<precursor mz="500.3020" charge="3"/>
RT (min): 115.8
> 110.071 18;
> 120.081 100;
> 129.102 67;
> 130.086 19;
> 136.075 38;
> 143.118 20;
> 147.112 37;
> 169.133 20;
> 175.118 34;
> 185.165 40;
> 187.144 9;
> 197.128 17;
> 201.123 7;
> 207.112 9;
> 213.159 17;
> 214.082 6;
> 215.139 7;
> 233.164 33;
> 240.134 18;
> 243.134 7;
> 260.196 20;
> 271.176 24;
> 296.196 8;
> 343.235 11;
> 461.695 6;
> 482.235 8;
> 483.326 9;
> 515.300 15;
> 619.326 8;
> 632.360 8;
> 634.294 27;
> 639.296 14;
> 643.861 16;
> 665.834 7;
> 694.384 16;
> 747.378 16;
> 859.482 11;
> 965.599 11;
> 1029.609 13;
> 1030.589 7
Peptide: VIEKPM[Oxidation]AIDIILK, probability 0.90
Modified residues: oxidation on M6
Elemental formula: C69H123N15O19S
Explained intensity: 32%
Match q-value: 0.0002
Fragment ions: y1 147.112, y2 260.196, y3²⁺ 187.144, y9 1029.609, y9²⁺ 515.300, b2 213.159, y1-H2O 129.102, y1-NH3 130.086, y9-CH4SO 965.599, a2 185.165

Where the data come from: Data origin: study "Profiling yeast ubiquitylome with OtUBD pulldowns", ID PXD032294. Taxonomy: Saccharomyces cerevisiae. Recorded for this sample: material: whole cell lysate, affinity pulldown eluate; medium: YPD; time: mid-exponential phase. The peptides come from proteins digested with trypsin. Mass spectrometer used: Q Exactive.